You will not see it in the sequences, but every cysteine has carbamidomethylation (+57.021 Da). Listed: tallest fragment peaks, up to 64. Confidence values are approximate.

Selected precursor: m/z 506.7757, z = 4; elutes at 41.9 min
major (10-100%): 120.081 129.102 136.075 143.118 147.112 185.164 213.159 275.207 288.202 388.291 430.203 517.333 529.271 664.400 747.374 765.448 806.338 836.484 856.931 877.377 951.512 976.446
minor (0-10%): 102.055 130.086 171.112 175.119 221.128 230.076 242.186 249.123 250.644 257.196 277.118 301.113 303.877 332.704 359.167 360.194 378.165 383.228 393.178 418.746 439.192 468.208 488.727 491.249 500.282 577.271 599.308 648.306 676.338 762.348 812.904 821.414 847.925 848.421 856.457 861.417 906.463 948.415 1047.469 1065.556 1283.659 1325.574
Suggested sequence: VLVASRN(deam)FANDATFEIKK
Certainty: fairly high, 85%
Competing matches: VLVASR(cit)NFANDATFEIKK, very low, 10%
Modified residues: deamidation on N7; Calculated monoisotopic mass: 2023.0738 Da; Mass error: -0.1 ppm; Intensity explained: 71%; Protein: Pyruvate dehydrogenase E1 component subunit alpha, somatic form, mitochondrial (PDHA1, P08559); Residues: 23-40; Protein's organism: Homo sapiens; Order not fixed by the main ion series: V1-L2, S5-N7, F8-A9
Marked peaks, taking the likeliest candidate: 102.055: imm E | 120.081: imm F | 129.102: y1-H2O | 130.086: y1-NH3 | 143.118: VA-CO internal | 147.112: y1 | 171.112: VA internal | 185.164: a2 | 213.159: b2 | 221.128: TF-CO internal | 230.076: ND internal | 242.186: IK internal | 249.123: TF internal | 257.196: y2-H2O | 275.207: y2 | 277.118: FE internal | 301.113: AND internal | 332.704: y5(2+) | 359.167: SRN(deam) internal | 378.165: TFE internal | 383.228: y6(2+) | 388.291: y3 | 418.746: y7(2+) | 430.203: ASRN(deam) internal | 491.249: TFEI internal | 517.333: y4 | 664.400: y5 | 765.448: y6 | 812.904: y14-NH3(2+) | 821.414: y14(2+) | 836.484: y7 | 847.925: y15-H2O(2+) | 848.421: y15-NH3(2+) | 856.931: y15(2+) | 906.463: y16(2+) | 951.512: y8 | 1065.556: y9 | 1283.659: y11

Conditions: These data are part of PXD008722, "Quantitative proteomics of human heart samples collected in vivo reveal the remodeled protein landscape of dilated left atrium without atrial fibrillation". The sample was obtained from Homo sapiens. The sample: material: right atrium biopsy; clinical group: mitral valve regurgitation; fraction: 12. The peptides come from proteins digested with trypsin. MS/MS on Q Exactive, fragmentation by HCD.